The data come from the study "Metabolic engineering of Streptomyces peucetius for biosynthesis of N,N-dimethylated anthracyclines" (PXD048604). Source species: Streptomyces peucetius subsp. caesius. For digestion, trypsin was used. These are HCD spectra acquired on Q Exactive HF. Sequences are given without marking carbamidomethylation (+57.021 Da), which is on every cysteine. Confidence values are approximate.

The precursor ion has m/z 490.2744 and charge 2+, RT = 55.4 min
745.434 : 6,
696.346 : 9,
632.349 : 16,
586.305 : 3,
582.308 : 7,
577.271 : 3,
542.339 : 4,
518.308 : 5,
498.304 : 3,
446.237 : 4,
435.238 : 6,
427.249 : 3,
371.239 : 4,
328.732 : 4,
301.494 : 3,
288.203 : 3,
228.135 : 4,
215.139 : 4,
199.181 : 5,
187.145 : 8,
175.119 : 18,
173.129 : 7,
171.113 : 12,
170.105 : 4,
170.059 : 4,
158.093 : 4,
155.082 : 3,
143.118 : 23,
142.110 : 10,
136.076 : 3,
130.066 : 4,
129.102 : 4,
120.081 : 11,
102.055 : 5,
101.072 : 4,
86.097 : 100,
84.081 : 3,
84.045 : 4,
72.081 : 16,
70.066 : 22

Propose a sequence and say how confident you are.
GLINFLM(ox)R
Confidence: 90%
Could also be: GLINYLMR [10%]
Different peptides fit this precursor.

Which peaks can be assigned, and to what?
immonium L/I: 86.097
immonium F: 120.081
a2: 143.118
y1-NH3: 158.093
b2: 171.113
y1: 175.119
int. IN: 228.135
y3-CH4SO: 371.239
y3: 435.238
y4-CH4SO: 518.308
y4: 582.308
y5-CH4SO: 632.349
y5: 696.346
y6-CH4SO: 745.434

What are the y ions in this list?
y1, y3, y4 and y5.

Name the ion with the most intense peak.
At m/z 86.097 the ion is immonium L/I, which denotes the immonium ion of leucine or isoleucine.